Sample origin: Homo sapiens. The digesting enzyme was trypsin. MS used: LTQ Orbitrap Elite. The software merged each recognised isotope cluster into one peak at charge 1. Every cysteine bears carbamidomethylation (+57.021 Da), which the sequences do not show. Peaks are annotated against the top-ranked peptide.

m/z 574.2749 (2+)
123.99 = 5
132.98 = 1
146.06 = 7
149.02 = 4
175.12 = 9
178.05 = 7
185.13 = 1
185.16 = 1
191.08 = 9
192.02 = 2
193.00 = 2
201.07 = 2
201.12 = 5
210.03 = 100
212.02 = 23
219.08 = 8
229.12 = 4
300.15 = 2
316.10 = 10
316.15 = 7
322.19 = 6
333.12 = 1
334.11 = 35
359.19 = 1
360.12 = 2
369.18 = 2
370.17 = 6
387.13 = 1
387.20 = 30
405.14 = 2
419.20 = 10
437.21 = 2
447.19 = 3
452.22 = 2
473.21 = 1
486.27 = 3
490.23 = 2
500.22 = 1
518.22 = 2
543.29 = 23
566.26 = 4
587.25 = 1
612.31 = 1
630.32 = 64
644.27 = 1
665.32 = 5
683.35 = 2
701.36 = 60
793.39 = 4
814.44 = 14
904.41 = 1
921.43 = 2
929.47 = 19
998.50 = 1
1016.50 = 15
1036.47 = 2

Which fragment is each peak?
y1 at 175.12, int LA at 185.13, a2 at 191.08, b2-H2O at 201.07, int N[Deamidated]L-CO at 201.12, b2 at 219.08, int N[Deamidated]L at 229.12, int N[Deamidated]LA at 300.15, b3-H2O at 316.10, int SN[Deamidated]L at 316.15, b3 at 334.11, int GVPD at 369.18, y3-NH3 at 370.17, y3 at 387.20, a4 at 419.20, b4 at 447.19, y4 at 486.27, a5 at 490.23, b5-H2O at 500.22, b5 at 518.22, y5 at 543.29, b6-H2O at 587.25, y6-H2O at 612.31, y6 at 630.32, b7-H2O at 644.27, y7-H2O at 683.35, y7 at 701.36, y8 at 814.44, y9 at 929.47, y10-H2O at 998.50, y10 at 1016.50

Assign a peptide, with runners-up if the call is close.
MSN[Deamidated]LASGVPDR (very high, 99%)

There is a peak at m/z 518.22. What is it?
Ion: b5. m/z: 518.22. Corresponds to the first 5 residues (MSNLA), charge 1+.

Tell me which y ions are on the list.
y1, y3, y4, y5, y6, y7, y8, y9 and y10.